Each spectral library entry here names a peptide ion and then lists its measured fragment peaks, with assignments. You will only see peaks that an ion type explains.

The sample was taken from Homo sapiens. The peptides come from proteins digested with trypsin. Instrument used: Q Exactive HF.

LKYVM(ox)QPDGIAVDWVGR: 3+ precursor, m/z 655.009
1. 517.289 1.00 y4
2. 632.313 0.82 y5
3. 731.378 0.40 y6
4. 175.119 0.38 y1
5. 136.076 0.35 imm(Y)
6. 159.091 0.34 imm(W)
7. 802.419 0.32 y7
8. 171.113 0.30 internal-GI
9. 242.184 0.27 b2
10. 232.139 0.26 y2
11. 143.117 0.23 internal-GI-CO
12. 331.210 0.23 y3
Conf.: very strong

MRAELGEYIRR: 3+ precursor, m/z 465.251
1. 136.076 1.00 imm(Y)
2. 175.119 0.88 y1
3. 553.798 0.62 y9^2
4. 453.760 0.60 y7^2
5. 488.226 0.35 b4
6. 304.186 0.32 y4^2
7. 658.330 0.27 b6
8. 112.088 0.20 imm(R-NH3)
9. 787.370 0.18 b7
10. 590.341 0.17 y4-NH3
Conf.: very strong